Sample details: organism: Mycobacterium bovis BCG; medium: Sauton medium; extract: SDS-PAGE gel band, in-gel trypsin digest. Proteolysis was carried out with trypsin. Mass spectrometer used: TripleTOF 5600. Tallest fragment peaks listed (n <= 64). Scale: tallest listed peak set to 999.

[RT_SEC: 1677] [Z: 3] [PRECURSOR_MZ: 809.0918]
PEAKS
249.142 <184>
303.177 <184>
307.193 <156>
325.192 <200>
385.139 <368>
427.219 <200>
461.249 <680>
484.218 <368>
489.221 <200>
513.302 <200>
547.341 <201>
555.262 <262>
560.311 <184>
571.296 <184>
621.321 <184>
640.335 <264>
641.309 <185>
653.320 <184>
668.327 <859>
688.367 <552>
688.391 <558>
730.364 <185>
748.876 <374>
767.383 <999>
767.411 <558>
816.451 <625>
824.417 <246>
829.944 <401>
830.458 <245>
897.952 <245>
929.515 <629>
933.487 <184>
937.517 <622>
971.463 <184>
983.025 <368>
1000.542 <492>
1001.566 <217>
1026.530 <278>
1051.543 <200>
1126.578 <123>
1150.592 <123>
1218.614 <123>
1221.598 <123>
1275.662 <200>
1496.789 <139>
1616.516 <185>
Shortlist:
1) PGDDVAIVGLGGVGM[Oxidation]AALQGAVSAGAR (almost certain, 99%)
Modified residues: oxidation on M15
Theoretical neutral mass: 2424.2431 Da
Mass error: +4.3 ppm
Intensity explained: 49%
Backbone bonds with an ion: 14 of 26
Measured neutral mass: 2424.254 Da
Labelled peaks: y3 (303.177), b4 (385.139), y5 (461.249), y6 (560.311), a7 (640.335), b7 (668.327), y8 (688.367), b8 (767.383), b9 (824.417), y19²⁺ (829.944), y10 (929.515), b10 (937.517), y11 (1000.542), b12 (1051.543), b13 (1150.592), y13 (1218.614), y14 (1275.662)